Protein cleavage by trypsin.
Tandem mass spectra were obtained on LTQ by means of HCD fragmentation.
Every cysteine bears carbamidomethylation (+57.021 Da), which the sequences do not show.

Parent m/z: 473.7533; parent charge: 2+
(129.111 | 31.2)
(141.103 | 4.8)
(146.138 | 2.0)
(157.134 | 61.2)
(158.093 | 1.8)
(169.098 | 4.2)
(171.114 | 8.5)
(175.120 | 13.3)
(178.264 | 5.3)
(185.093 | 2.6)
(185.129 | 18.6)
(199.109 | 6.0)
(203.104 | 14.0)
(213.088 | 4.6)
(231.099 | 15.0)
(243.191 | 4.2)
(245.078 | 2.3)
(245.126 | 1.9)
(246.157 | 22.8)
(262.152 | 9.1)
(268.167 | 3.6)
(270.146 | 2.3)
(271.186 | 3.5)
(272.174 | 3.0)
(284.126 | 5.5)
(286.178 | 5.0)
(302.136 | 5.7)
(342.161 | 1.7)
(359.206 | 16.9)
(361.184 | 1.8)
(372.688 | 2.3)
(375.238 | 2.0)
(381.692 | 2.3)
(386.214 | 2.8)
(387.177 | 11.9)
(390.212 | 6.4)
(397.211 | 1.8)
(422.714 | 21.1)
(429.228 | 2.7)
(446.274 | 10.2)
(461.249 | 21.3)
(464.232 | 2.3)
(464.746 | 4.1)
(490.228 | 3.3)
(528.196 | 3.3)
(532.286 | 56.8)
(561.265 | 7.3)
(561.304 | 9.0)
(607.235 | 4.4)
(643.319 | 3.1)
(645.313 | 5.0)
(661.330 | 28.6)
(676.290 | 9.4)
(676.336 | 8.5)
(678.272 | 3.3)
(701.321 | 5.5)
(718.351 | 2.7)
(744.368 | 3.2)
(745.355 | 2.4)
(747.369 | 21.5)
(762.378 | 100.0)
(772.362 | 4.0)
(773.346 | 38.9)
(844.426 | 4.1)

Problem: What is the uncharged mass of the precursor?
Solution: It comes to 945.492 Da, via (m/z − 1.00728) × 2.

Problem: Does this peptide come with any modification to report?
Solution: Modifications to report: none.

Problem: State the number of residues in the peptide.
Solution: A total of 9 residues.

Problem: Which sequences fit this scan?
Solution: AITEAAQSR
Posterior probability: 99%

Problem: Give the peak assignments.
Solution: 157.134 a2, 158.093 y1-17, 175.120 y1, 185.129 b2, 203.104 int(TE-28), 213.088 int(TE-18), 231.099 int(TE), 245.126 y2-17, 262.152 y2, 268.167 b3-18, 284.126 int(TEA-18), 286.178 b3, 302.136 int(TEA), 372.688 y7-18^2, 381.692 y7^2, 390.212 y3, 397.211 b4-18, 429.228 y8-18^2, 461.249 y4, 464.746 parent-18^2, 532.286 y5, 643.319 y6-18, 661.330 y6, 744.368 y7-18, 745.355 y7-17, 762.378 y7

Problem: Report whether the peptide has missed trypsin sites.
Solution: Count: 0.

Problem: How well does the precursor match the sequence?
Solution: The error is +4.3 ppm relative to the theoretical m/z of 473.7513.